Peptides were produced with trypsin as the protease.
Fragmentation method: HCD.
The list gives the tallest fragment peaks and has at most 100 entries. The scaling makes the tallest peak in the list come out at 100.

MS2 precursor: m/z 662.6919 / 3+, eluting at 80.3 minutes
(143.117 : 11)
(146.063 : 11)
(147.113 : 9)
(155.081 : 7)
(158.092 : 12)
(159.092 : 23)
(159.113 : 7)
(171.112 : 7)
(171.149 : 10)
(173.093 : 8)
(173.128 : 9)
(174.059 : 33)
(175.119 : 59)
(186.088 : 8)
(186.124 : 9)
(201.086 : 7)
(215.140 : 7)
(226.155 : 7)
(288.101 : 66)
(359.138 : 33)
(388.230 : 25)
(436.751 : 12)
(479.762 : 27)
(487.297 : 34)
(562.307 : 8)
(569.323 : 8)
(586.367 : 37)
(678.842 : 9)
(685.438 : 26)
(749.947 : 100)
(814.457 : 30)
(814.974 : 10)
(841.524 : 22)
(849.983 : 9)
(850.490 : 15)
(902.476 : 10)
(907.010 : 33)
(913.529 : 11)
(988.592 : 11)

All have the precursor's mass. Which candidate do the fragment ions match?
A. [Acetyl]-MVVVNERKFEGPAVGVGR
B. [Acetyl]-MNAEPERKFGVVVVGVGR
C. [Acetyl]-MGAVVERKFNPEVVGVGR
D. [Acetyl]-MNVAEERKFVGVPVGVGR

Best fit: B
Matching b and y ions: 5 for A, 14 for B, 6 for C and 7 for D.

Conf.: 99%
Peak assignments: 146.063 a1; 158.092 y1-NH3; 173.093 int AE-CO; 174.059 b1; 175.119 y1; 186.088 int NA; 201.086 int AE; 288.101 b2; 359.138 b3; 388.230 y4; 487.297 y5; 586.367 y6; 685.438 y7; 749.947 y14++; 814.457 y15++; 841.524 y9; 849.983 y16++; 850.490 y16++ 13C; 907.010 y17++; 988.592 y10